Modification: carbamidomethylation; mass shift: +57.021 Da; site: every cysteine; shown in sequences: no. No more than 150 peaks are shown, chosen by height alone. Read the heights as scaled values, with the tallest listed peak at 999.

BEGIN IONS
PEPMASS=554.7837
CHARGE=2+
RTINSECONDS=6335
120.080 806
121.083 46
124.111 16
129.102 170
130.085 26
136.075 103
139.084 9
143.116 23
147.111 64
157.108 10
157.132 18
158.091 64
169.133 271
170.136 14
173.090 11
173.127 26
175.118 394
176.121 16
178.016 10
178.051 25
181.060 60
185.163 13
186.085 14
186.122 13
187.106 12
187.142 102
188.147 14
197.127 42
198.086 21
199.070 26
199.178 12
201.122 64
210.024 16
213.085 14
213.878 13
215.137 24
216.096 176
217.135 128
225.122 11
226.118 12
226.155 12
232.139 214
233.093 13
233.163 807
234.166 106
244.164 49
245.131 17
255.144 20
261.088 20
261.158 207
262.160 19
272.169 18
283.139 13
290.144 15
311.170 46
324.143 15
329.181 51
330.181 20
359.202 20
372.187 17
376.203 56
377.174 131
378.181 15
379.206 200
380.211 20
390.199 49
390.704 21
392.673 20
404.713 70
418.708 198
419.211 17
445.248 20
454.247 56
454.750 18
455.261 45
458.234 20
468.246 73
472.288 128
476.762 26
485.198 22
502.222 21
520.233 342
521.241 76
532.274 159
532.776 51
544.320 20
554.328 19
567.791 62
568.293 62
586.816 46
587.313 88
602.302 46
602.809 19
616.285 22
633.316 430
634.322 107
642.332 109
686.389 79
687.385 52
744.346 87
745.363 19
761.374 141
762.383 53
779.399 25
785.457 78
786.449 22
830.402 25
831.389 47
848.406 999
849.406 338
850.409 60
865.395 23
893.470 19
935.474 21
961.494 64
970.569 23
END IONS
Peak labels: {"175.118": "y1", "290.144": "y2", "377.174": "y3", "520.233": "y4", "633.316": "y5", "761.374": "y6", "848.406": "y7", "961.494": "y8", "261.158": "b2", "157.108": "y1-H2O", "158.091": "y1-NH3", "502.222": "y4-H2O", "616.285": "y5-NH3", "744.346": "y6-NH3", "372.187": "y6-H2O²⁺", "830.402": "y7-H2O", "458.234": "b4-H2O", "233.163": "a2", "173.127": "int. LS-CO", "198.086": "int. SQ-H2O", "201.122": "int. LS", "216.096": "int. SQ", "311.170": "int. LSQ-H2O", "329.181": "int. LSQ", "120.080": "immonium F", "121.083": "immonium F 13C", "176.121": "y1 13C", "234.166": "a2 13C", "262.160": "b2 13C", "330.181": "int. LSQ 13C", "378.181": "y3 13C", "521.241": "y4 13C", "634.322": "y5 13C", "762.383": "y6 13C", "849.406": "y7 13C", "850.409": "y7 13C2"}
What it could be:
1. FLSQIE(+14.02)SDR, probability 90%
Mods: methylation on E6 | Formula: C48H77N13O17 | Theoretical neutral mass: 1107.5560 Da | Precursor error: -2.9 ppm | Explained intensity: 60% | Bond coverage: 8 of 8 | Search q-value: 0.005 | Precursor neutral mass: 1107.553 Da | Residues whose order the peaks leave open: none

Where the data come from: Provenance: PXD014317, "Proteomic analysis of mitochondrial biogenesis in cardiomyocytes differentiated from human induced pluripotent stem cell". The study covers Homo sapiens and Mus musculus. Experimental condition: material: iPSC-derived cardiomyocytes; time: day 115 of differentiation; extract: mitochondria-enriched protein extract. The digest was prepared with trypsin. The instrument was Q Exactive.